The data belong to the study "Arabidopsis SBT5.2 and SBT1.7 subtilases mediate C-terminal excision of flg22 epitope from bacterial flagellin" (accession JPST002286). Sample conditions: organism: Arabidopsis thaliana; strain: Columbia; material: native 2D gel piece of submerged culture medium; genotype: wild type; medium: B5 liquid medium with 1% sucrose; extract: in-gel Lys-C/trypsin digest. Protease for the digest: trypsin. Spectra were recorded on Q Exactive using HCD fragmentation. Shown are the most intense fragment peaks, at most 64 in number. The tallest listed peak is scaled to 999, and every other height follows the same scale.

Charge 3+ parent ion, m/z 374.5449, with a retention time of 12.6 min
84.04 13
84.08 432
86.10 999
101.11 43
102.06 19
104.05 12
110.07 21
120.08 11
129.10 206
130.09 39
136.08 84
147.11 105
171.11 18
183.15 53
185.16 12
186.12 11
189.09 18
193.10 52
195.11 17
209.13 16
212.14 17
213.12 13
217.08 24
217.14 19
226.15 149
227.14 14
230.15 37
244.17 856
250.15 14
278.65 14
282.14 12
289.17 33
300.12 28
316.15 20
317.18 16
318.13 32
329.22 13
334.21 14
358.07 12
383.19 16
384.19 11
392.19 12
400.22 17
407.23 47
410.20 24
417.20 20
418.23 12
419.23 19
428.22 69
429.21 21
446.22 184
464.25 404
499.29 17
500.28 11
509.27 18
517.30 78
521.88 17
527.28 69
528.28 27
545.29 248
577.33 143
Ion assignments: imm. L/I = 86.10; y2 = 244.17; imm. K-NH3 = 84.08; y4 = 464.25; b5 = 545.29; y1-H2O = 129.10; b4 = 446.22; y2-H2O = 226.15; y5 = 577.33; y1 = 147.11; imm. Y = 136.08; a5 = 517.30; b4-H2O = 428.22; b5-H2O = 527.28; y3 = 407.23; a1 = 101.11; y1-NH3 = 130.09; b2 = 230.15; y5 2+ = 289.17; internal TSE = 318.13; internal TSE-H2O = 300.12; internal SE = 217.08; internal TSEV = 417.20; internal SEV = 316.15; imm. E = 102.06; internal TS = 189.09; internal IG = 171.11; b2-H2O = 212.14; b3 = 317.18; y2-NH3 = 227.14; imm. E-H2O = 84.04; b2-NH3 = 213.12; a4 = 418.23
Top candidate: KTSEVIGYPK
Probability correct: 0.99
Mods: none
Mass error: +0.0 ppm
Bond coverage: 8 of 9
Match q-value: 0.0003
Residues the ladder does not order: K1-T2